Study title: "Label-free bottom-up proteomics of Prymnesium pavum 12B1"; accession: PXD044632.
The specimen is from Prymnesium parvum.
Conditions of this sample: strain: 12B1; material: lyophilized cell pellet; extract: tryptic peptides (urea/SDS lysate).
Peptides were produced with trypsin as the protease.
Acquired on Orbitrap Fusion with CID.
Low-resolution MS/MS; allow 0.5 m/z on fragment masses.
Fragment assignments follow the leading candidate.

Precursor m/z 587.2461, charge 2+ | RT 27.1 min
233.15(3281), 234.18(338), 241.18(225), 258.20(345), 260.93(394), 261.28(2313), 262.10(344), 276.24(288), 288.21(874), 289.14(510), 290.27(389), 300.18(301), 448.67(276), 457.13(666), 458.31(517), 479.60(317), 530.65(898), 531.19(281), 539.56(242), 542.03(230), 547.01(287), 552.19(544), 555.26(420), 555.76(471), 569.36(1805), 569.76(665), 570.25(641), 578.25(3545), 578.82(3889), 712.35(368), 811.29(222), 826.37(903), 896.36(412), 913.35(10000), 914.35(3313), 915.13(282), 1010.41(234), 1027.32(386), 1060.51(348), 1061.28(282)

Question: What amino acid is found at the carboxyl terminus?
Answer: Residue: lysine (K).

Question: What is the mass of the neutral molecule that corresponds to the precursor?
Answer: A neutral mass of 1172.478 Da follows from (m/z − 1.00728) × 2.

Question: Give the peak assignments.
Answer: 276.24: y(2), 552.19: y(4), 712.35: y(5), 826.37: y(6), 913.35: y(7), 1060.51: y(8), 530.65: y(8)^2, 261.28: b(2), 1027.32: b(8), 258.20: y(2)-H2O, 896.36: y(7)-NH3, 1010.41: b(8)-NH3, 233.15: a(2), 578.25: precursor-H2O^2, 914.35: y(7) M+1

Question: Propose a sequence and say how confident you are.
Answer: IFSNC[Carbamidomethyl]M[Oxidation]EEK
Reliability: secure, 99%

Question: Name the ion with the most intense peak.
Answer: Identity of m/z 913.35: y(7) - the last 7 residues (SNCMEEK), charge 1+.

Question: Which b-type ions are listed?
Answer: b2 and b8.

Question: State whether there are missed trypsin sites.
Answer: None.